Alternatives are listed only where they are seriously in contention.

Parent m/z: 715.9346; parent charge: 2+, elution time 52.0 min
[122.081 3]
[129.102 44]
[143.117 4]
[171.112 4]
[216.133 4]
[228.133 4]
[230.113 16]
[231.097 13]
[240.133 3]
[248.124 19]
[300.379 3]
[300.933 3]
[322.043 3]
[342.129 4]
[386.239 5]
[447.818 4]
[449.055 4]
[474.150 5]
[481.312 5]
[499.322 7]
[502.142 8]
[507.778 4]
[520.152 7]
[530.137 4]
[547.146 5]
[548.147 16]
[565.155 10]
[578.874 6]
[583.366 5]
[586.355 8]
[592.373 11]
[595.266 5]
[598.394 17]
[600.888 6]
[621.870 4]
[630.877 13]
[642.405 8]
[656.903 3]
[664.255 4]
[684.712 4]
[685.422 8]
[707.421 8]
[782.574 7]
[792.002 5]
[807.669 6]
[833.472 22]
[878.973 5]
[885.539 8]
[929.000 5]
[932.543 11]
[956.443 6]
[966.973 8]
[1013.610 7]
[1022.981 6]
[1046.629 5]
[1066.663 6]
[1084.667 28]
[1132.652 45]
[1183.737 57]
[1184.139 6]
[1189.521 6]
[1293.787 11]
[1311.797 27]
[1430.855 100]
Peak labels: [(248.124, "y2"), (833.472, "y8"), (932.543, "y9"), (1132.652, "y11"), (630.877, "y12^2+"), (171.112, "b2"), (386.239, "b4"), (499.322, "b5"), (598.394, "b6"), (685.422, "b7"), (1084.667, "b11"), (1183.737, "b12"), (592.373, "b12^2+"), (1311.797, "b13"), (230.113, "y2-H2O"), (231.097, "y2-NH3"), (621.870, "y12-H2O^2+"), (481.312, "b5-H2O"), (1066.663, "b11-H2O"), (583.366, "b12-H2O^2+"), (1293.787, "b13-H2O"), (143.117, "a2"), (707.421, "precursor-NH3^2+"), (1430.855, "precursor"), (216.133, "int KS"), (228.133, "int VQ")]
Shortlist:
1. GLKSLVSKGTLVQT | 50%
2. GIKSLVSKGTLVQT | 50%
These differ only by I and L, which have the same mass.

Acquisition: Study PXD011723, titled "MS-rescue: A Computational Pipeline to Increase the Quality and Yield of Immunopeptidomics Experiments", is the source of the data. The material is from Homo sapiens. Recorded for this sample: strain: Jurkat; material: cells; health: T-cell acute lymphoblastic leukemia; treatment: lysis with sodium deoxycholate; dose: 0.25% (w/v); extract: HLA class I immunoprecipitation (W6/32); fraction: pooled odd fractions. Enzyme: none (no digestion step). The spectra were recorded on Orbitrap Fusion Lumos.